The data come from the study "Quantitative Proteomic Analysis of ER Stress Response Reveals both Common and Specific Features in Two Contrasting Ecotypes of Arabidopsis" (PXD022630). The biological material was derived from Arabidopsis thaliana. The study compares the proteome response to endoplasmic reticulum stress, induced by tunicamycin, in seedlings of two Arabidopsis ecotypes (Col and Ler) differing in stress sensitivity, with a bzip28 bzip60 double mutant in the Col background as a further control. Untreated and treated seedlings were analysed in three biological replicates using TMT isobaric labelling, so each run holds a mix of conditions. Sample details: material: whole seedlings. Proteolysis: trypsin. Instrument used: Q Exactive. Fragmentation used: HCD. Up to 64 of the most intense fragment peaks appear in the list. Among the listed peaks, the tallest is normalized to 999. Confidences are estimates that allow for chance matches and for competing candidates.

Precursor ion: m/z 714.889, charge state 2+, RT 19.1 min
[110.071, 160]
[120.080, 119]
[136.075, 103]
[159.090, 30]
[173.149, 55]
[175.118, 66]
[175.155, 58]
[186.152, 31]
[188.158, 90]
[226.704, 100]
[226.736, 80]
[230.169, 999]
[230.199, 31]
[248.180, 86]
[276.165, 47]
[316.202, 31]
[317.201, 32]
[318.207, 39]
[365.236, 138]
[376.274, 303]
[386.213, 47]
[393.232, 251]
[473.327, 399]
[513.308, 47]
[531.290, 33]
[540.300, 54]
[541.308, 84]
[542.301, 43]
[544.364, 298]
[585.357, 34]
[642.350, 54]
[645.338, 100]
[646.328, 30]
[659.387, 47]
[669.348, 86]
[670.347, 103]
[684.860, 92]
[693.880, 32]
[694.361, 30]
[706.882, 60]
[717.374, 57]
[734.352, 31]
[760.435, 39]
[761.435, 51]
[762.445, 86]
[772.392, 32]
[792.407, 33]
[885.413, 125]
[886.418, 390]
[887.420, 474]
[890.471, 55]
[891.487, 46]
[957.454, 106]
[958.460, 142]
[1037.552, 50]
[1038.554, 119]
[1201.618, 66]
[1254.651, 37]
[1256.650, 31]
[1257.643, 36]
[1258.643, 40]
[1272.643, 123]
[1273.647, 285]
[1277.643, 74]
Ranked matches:
- [+229.1629]-YFETDAPK[+229.1629] | high
PTMs: a TMT 6/10/11-plex tag on the N-terminus and a TMT 6/10/11-plex tag on K8
Molecular formula: C61[13C]8H103N11[15N]2O19
Cleavages seen: 7 of 7
Neutral mass: 1427.763 Da
Residues the ladder does not order: none
Ion assignments: 230.169 is intact tag, 473.327 is y2, 376.274 is y1, 544.364 is y3, 393.232 is b1, 365.236 is a1, 885.413 is b5, 120.080 is imm F, 136.075 is imm Y, 669.348 is b3, 540.300 is b2, 659.387 is y4, 760.435 is y5